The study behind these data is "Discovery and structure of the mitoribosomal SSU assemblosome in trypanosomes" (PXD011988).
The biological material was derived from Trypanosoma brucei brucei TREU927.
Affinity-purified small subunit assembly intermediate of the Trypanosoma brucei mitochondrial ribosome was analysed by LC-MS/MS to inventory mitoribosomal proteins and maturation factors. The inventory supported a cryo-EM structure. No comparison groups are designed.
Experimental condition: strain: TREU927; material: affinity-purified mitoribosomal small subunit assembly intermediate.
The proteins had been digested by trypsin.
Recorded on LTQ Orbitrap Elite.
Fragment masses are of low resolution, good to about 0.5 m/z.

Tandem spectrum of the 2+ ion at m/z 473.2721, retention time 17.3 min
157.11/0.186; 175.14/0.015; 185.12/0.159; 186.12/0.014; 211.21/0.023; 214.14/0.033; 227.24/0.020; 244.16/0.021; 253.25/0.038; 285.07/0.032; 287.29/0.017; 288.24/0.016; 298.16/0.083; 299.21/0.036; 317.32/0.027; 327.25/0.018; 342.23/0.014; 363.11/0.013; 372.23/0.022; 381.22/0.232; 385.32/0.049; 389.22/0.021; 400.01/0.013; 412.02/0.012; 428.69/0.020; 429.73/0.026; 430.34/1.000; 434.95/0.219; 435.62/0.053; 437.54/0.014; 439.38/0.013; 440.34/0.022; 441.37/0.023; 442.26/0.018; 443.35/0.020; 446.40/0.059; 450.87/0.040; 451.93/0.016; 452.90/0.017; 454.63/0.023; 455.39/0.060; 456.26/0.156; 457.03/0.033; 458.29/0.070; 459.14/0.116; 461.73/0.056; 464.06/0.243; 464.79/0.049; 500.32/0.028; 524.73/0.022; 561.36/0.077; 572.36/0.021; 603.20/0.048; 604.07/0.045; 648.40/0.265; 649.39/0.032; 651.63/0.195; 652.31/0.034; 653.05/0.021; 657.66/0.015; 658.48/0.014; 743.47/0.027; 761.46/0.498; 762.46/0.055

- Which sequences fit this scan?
  AIISDGTIR (0.99)

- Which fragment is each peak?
  a2 or y1-H2O at 157.11, y1 at 175.14, b2 at 185.12, b3 at 298.16, y7++ at 381.22, b4 at 385.32, y3 at 389.22, y4 at 446.40, b5 at 500.32, y5 at 561.36, y6 at 648.40, y6 M+1 at 649.39, y7 at 761.46, y7 M+1 at 762.46

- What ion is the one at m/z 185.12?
  m/z 185.12 represents b2, namely the first 2 residues (AI), charge 1+.